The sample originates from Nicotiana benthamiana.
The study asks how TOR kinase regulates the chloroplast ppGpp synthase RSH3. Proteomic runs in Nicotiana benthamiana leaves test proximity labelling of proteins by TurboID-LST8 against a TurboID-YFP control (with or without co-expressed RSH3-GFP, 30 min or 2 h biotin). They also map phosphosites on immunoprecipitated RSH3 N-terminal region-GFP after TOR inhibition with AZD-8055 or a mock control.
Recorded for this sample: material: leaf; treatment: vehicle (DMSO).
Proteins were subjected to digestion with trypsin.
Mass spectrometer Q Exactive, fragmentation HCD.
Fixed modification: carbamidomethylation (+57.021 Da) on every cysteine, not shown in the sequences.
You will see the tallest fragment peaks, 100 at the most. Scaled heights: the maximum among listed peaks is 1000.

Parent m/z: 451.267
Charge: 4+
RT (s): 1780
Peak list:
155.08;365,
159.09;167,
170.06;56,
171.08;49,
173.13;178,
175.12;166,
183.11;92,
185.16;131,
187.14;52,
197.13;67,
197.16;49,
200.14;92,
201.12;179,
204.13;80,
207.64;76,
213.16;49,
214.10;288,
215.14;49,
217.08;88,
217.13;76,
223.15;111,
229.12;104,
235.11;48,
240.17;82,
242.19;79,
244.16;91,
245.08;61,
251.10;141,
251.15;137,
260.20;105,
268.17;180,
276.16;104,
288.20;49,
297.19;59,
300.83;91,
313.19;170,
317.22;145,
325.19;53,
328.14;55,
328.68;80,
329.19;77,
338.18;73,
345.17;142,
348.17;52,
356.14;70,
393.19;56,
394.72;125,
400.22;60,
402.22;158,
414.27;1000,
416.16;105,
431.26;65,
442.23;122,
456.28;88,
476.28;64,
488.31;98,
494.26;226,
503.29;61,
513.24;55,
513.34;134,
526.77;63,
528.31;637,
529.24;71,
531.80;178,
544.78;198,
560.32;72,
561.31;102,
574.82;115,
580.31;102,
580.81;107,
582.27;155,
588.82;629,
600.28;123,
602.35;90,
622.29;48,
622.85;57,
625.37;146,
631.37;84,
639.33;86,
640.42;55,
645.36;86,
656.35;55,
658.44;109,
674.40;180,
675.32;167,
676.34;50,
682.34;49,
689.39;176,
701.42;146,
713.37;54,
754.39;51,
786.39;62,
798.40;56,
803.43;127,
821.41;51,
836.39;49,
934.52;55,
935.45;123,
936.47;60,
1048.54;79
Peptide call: KIVDVLHEQNIVPGIK [0.99]
PTMs: none | Monoisotopic mass: 1801.0462 Da | Intensity explained: 24% | Precursor neutral mass: 1801.039 Da
Annotated peaks: y4(2+) = 207.64 | b2 = 242.19 | y2 = 260.20 | int. PGI = 268.17 | y3 = 317.22 | y4 = 414.27 | b4 = 456.28 | y5 = 513.34 | b9(2+) = 531.80 | b10-NH3(2+) = 580.31 | b10-NH3(2+) 13C = 580.81 | b10(2+) = 588.82 | b11(2+) = 645.36